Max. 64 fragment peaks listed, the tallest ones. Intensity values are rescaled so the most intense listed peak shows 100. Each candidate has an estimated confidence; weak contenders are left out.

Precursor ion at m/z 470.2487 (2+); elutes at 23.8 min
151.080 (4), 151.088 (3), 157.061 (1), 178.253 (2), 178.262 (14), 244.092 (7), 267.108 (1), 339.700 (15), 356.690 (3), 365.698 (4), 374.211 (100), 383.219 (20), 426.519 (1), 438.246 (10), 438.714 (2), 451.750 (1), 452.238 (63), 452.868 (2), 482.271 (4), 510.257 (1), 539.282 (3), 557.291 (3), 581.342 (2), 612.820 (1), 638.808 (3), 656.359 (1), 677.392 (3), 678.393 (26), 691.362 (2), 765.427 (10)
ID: SSSPVVVQH, 99%
Elemental formula: C40H66N12O14; Calculated monoisotopic mass: 938.4821 Da; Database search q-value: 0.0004; Residues the ladder does not order: Q8-H9
Interpreted peaks: y(4) = 482.271, y(5) = 581.342, y(6) = 678.393, y(6)++ = 339.700, y(7) = 765.427, y(7)++ = 383.219, b(6) = 557.291, b(7) = 656.359, y(2)-NH3 = 267.108, y(7)-H2O++ = 374.211, b(2)-H2O = 157.061, b(3)-H2O = 244.092, b(6)-H2O = 539.282

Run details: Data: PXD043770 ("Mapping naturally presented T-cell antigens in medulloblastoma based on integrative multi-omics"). Organism of origin: Homo sapiens. Experimental condition: material: brain tumor tissue; clinical group: medulloblastoma; extract: HLA class I immunoprecipitation (W6/32). The peptides were measured without protease digestion. Instrument: Orbitrap Fusion Lumos; fragmentation: CID.